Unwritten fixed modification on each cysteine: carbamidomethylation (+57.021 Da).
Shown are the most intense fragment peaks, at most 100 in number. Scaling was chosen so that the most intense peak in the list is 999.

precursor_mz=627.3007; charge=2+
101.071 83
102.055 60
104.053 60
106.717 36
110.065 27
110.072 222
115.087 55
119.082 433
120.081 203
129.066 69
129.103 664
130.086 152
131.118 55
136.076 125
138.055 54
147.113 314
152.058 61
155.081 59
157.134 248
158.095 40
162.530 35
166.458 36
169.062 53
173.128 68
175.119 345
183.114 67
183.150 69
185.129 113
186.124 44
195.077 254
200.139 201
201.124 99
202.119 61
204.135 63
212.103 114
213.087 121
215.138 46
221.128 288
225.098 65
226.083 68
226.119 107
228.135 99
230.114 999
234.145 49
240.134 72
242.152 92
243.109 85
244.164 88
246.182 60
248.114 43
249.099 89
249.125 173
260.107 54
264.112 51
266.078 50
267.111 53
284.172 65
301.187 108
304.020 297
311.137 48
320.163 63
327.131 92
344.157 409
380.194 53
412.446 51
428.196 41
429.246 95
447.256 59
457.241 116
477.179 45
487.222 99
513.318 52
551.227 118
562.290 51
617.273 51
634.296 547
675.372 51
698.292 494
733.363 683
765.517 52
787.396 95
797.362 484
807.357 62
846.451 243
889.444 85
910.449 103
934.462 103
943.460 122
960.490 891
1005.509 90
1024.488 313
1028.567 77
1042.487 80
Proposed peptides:
* TQNIVFNM(ox)DR - 99%
Chemical formula: C52H84N16O18S; Calculated monoisotopic mass: 1252.5870 Da; Precursor error: -0.1 ppm; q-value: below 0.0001; Measured neutral mass: 1252.587 Da; Order taken from the database: T1-Q2, N7-D9
Assignments: 101.071: immonium Q | 104.053: immonium M | 120.081: immonium F | 158.095: y1-NH3 | 175.119: y1 | 202.119: a2 | 212.103: b2-H2O | 213.087: b2-NH3 | 230.114: b2 | 327.131: b3-NH3 | 344.157: b3 | 429.246: a4 | 457.241: b4 | 551.227: y4 | 634.296: y5-CH4SO | 698.292: y5 | 733.363: y6-CH4SO | 797.362: y6 | 846.451: y7-CH4SO | 910.449: y7 | 960.490: y8-CH4SO | 1024.488: y8

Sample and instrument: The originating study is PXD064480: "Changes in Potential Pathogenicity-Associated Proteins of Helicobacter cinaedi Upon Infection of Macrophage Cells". The sample under study is from Helicobacter cinaedi CCUG 18818 = ATCC BAA-847. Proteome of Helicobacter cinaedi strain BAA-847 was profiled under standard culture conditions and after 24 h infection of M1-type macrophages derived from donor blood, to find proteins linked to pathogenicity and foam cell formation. Conditions of this sample: strain: ATCC BAA-847. Protein digestion was performed with trypsin. Acquisition was done on Q Exactive HF.